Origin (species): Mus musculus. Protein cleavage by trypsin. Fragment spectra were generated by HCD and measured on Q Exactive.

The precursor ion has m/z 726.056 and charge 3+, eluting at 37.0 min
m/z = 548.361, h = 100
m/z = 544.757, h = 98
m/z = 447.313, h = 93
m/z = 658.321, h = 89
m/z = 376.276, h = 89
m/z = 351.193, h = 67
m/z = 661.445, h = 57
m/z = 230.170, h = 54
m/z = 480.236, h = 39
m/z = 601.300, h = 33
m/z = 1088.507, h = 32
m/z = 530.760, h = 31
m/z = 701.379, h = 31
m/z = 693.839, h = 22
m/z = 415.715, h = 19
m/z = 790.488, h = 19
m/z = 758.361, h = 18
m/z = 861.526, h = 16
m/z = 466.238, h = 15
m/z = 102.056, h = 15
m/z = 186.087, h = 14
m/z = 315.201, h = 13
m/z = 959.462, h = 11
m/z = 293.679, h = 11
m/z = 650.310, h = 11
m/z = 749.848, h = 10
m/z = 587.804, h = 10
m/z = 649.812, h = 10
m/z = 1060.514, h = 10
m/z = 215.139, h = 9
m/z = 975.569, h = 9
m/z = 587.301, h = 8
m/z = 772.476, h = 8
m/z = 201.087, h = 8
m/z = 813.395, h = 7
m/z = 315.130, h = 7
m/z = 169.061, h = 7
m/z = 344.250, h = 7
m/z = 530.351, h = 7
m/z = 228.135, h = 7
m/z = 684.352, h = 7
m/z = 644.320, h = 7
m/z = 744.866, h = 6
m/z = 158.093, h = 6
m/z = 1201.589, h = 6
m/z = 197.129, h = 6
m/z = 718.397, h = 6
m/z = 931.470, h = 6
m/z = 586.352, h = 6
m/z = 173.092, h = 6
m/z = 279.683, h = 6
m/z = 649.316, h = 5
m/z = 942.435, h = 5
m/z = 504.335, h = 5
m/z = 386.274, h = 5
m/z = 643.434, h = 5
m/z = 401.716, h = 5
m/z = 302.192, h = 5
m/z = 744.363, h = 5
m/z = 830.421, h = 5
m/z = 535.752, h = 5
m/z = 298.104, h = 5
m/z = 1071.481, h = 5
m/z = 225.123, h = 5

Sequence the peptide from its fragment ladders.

For the precursor at m/z 726.056 in charge state 3+, the neutral mass is 2175.146 Da.

Start at 19.018 (water plus a proton) and follow the y series from the C-terminus:
y1 376.276: +357.258 = K(+229.16)
y2 447.313: +71.037 = A
y3 548.361: +101.048 = T
y4 661.445: +113.084 = L/I
y5 790.488: +129.043 = E
y6 861.526: +71.038 = A
y7 975.569: +114.043 = N
Gap from the last y ion to MH+: 1200.58 = a gap, not read here

b ions, from the N-terminus, starting at a proton (1.007):
b1 386.274: +385.267 = R with the terminal +229.16
b3 586.352: +200.078 = a gap that fits A + E (order open)
b4 701.379: +115.027 = D
b5 830.421: +129.042 = E
b6 959.462: +129.041 = E
b7 1088.507: +129.045 = E
b8 1201.589: +113.082 = L/I

These steps get as far as [TMT6plex]-R[gap 200.078]DEEELNAELTAK[TMT6plex], leaving the gaps open. Read L as L or I.

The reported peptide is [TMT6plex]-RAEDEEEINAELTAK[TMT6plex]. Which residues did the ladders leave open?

200.078: AE, 200.080 by calculation
Calculated mass 2175.142 Da; observed 2175.146 Da.

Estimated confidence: 0.99
Annotation:
m/z 102.056: immonium E
m/z 158.093: internal NA-CO
m/z 173.092: internal TA
m/z 186.087: internal NA
m/z 197.129: internal LT-H2O
m/z 201.087: internal AE
m/z 215.139: internal LT
m/z 228.135: internal IN
m/z 230.170: whole tag
m/z 293.679: b3^2
m/z 315.130: internal NAE
m/z 351.193: b4^2
m/z 376.276: y1
m/z 386.274: b1
m/z 415.715: b5^2
m/z 447.313: y2
m/z 480.236: b6^2
m/z 530.351: y3-H2O
m/z 535.752: b7-H2O^2
m/z 544.757: b7^2
m/z 548.361: y3
m/z 586.352: b3
m/z 601.300: b8^2
m/z 643.434: y4-H2O
m/z 649.316: b9-H2O^2
m/z 649.812: b9-NH3^2
m/z 650.310: b9-NH3^2 iso1
m/z 658.321: b9^2
m/z 661.445: y4
m/z 684.352: b4-NH3
m/z 693.839: b10^2
m/z 701.379: b4
m/z 749.848: b11-NH3^2
m/z 758.361: b11^2
m/z 772.476: y5-H2O
m/z 790.488: y5
m/z 813.395: b5-NH3
m/z 830.421: b5
m/z 861.526: y6
m/z 931.470: a6
m/z 942.435: b6-NH3
m/z 959.462: b6
m/z 975.569: y7
m/z 1060.514: a7
m/z 1071.481: b7-NH3
m/z 1088.507: b7
m/z 1201.589: b8